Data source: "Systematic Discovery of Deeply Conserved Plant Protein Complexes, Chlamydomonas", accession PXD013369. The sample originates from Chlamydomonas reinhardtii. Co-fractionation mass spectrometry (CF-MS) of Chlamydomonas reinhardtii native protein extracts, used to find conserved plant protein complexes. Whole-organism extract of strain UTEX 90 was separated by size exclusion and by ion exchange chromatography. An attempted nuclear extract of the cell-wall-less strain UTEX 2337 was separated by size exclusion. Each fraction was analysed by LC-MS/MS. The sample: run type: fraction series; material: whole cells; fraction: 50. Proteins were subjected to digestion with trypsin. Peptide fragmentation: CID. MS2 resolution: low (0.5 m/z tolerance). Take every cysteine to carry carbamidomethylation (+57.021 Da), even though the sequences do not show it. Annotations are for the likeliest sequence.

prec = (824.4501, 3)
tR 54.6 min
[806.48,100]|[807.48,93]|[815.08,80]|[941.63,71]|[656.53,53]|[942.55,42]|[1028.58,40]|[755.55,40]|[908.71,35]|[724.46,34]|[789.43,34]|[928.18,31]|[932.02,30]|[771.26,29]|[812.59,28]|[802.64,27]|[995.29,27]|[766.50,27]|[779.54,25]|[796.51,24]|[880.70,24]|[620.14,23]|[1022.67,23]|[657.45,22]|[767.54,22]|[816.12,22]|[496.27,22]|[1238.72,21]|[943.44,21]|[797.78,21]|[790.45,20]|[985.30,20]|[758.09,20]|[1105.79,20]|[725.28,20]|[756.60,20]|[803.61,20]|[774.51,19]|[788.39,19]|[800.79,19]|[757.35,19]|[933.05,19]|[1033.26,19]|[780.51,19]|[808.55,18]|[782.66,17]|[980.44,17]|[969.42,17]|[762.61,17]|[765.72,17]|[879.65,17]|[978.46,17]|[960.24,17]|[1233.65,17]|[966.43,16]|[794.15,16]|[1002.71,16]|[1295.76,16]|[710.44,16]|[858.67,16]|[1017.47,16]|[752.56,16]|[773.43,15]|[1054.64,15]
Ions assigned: [(941.63, "y8"), (656.53, "y6"), (942.55, "y8 M+1"), (755.55, "y7"), (908.71, "b16²⁺"), (620.14, "y11²⁺"), (657.45, "y6 M+1"), (1238.72, "y11"), (756.60, "y7 M+1"), (1033.26, "y19²⁺"), (1233.65, "b11"), (1295.76, "y12"), (1054.64, "y9")]
Interpretation: YKDPQLNAM(ox)VGPSLWVPLSIVK
P(correct): 90%
Runners-up: none
Elemental formula: C115H183N27O31S
Calculated monoisotopic mass: 2470.3294 Da
Mass error: -0.4 ppm
Intensity explained: 23%
Cleavages seen: 7 of 21
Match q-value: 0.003
Precursor neutral mass: 2470.328 Da
Order not shown by the fragments: Y1-D3, P4-V10, P12-S13, P17-K22